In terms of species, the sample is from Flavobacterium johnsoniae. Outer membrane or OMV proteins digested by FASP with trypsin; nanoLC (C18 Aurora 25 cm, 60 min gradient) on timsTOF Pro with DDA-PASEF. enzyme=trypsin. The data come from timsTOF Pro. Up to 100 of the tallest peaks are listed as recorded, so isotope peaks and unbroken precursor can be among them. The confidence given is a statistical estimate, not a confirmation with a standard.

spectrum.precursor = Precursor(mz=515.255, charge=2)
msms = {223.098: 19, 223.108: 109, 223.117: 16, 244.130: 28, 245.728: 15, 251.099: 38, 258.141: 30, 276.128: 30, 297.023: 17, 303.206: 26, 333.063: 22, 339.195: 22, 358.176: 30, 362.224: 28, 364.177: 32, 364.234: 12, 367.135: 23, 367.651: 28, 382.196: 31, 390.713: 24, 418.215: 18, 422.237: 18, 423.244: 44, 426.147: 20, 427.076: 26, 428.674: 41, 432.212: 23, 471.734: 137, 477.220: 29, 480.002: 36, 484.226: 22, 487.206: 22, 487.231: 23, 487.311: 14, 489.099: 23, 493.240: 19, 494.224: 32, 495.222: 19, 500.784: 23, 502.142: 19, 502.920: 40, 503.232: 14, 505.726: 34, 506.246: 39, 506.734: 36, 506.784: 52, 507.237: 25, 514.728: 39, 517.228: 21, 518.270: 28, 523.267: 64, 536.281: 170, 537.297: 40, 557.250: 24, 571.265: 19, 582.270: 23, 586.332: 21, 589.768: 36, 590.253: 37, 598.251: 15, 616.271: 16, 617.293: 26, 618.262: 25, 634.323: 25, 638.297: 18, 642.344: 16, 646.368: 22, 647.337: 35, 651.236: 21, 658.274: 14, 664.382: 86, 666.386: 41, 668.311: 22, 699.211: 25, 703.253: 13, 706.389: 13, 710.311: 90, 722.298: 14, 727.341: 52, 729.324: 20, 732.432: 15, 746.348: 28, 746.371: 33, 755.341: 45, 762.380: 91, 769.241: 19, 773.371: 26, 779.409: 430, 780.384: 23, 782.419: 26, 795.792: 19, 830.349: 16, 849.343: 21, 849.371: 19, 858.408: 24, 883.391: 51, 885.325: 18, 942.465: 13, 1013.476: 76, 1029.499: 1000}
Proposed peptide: SYDKNFQK
Confidence: secure
PTMs: none
Theoretical neutral mass: 1028.4927 Da
Matched intensity: 55%
Bond coverage: 7 of 7
Taxon: Flavobacterium johnsoniae
Observed mass: 1028.495 Da
Assigned peaks: a2 = 223.108, b2 = 251.099, y2-NH3 = 258.141, y3 = 422.237, y7++ = 471.734, b4 = 494.224, prec-H2O++ = 506.246, prec-NH3++ = 506.734, prec-NH3++ isotope = 507.237, y4-H2O = 518.270, y4 = 536.281, b5-H2O = 590.253, y5-NH3 = 647.337, y5 = 664.382, a6 = 727.341, b6 = 755.341, y6-NH3 = 762.380, y6 = 779.409, b7 = 883.391, y7 = 942.465, prec = 1029.499